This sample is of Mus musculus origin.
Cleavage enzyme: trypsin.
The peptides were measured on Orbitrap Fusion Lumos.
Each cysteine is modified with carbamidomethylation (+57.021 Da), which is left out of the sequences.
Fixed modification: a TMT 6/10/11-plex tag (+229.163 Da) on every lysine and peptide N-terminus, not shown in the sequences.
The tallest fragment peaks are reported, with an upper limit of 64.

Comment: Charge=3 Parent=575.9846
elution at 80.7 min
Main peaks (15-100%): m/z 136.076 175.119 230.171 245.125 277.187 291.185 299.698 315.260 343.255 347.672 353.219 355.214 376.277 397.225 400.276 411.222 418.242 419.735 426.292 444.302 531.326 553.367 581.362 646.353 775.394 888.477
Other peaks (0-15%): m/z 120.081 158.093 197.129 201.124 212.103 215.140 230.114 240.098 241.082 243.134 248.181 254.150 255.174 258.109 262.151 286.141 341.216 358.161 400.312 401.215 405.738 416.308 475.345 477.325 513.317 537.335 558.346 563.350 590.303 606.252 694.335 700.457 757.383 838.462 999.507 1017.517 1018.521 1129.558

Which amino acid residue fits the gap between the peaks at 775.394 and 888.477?
Gap: 113.083 | Match: leucine or isoleucine (L/I) | Residue mass: 113.084

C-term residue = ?
R (arginine).

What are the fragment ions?
y1-NH3 at 158.093 | y1 at 175.119 | int EL-CO at 215.140 | int QE-CO at 230.114 | intact tag at 230.171 | int QE-H2O at 240.098 | int EL at 243.134 | y2-NH3 at 245.125 | int QE at 258.109 | y2 at 262.151 | int DLG at 286.141 | b3^2+ at 291.185 | a1 at 315.260 | b1 at 343.255 | b4^2+ at 355.214 | int LED at 358.161 | y4-NH3 at 401.215 | b5-NH3^2+ at 411.222 | a2 at 416.308 | y4 at 418.242 | b5^2+ at 419.735 | b2-H2O at 426.292 | b2 at 444.302 | y5-H2O at 513.317 | y5 at 531.326 | a3 at 553.367 | b3-H2O at 563.350 | b3 at 581.362 | y6 at 646.353 | y7-H2O at 757.383 | y7 at 775.394 | b5 at 838.462 | y8 at 888.477 | y9-H2O at 999.507 | y9 at 1017.517 | y9 M+1 at 1018.521

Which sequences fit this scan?
ITHQELEDLGVSR
Match probability: 99%
Alternatives: none close

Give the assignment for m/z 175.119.
m/z 175.119 = y1; the last residue (R), charge 1+.

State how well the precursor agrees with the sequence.
Against the calculated m/z of 575.9826, the error is +3.5 ppm.

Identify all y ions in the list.
y1, y2, y4, y5, y6, y7, y8 and y9.